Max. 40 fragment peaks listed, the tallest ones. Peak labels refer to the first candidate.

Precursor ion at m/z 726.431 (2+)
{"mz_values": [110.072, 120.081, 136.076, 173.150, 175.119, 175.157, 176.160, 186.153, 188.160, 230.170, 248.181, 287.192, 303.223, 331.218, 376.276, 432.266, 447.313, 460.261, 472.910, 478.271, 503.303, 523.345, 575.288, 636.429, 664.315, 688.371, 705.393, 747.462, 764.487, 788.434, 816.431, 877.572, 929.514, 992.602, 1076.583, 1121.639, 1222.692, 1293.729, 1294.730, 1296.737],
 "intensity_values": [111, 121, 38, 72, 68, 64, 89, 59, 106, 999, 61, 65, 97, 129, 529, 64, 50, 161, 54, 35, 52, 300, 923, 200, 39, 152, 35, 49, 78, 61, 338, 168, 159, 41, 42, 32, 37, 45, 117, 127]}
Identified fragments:
ion	m/z
y1	376.276
y2	523.345
y3	636.429
y4	764.487
y5	877.572
y6	992.602
y7	1121.639
b1	331.218
b2	460.261
b3	575.288
b4	688.371
b5	816.431
b6	929.514
b7	1076.583
y4-NH3	747.462
a1	303.223
a2	432.266
a5	788.434
imm F	120.081
cleaved tag	230.170
Possible identities:
* (+229.16)-TEDIQLFK(+229.16) | firm, 99%
Modifications: a TMT 6/10/11-plex tag on the N-terminus and a TMT 6/10/11-plex tag on K8 | Molecular formula: C61[13C]8H112N12[15N]2O19 | Theoretical neutral mass: 1450.8437 Da | Explained intensity: 78% | Bond coverage: 7 of 7 | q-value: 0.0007

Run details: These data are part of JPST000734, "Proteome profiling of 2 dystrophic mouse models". Material from Mus musculus was analysed. Recorded for this sample: strain: C57BL/6 background; material: tibialis anterior muscle; health: mixed: healthy and Duchenne muscular dystrophy models; time: 16 weeks of age; multiplexed genotypes: wild type, mdx, mdx52 (3 mice each); fraction: IEF fraction 35. The digestion used trypsin. Spectra were acquired by HCD fragmentation; the instrument was Q Exactive.